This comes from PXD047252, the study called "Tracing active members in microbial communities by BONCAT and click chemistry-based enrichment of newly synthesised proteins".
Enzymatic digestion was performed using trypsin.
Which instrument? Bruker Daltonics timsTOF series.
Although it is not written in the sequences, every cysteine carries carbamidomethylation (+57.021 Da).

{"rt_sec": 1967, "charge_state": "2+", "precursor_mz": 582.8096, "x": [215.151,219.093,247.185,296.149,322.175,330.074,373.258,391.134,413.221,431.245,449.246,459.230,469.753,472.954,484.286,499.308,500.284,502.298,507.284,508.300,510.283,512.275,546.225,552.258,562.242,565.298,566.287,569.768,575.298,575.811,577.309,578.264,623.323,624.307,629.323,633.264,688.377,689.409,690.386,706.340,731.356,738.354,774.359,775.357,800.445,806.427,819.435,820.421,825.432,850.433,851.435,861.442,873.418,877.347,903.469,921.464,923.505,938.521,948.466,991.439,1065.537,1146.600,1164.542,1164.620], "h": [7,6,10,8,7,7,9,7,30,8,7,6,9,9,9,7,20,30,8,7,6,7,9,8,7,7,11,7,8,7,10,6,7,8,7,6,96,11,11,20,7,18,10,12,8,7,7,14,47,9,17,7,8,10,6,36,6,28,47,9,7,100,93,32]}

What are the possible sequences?
EPIHWEVVR, 99%

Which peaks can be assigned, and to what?
322.175,b3-H2O
373.258,y3
413.221,y6²⁺
459.230,b4-H2O
484.286,y4-H2O
502.298,y4
552.258,internal HWEV
688.377,y5
774.359,b6-H2O
825.432,y6
873.418,b7-H2O
938.521,y7
1164.620,precursor

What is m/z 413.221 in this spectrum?
The ion observed at m/z 413.221 is y6²⁺. It represents the last 6 residues (HWEVVR), charge 2+.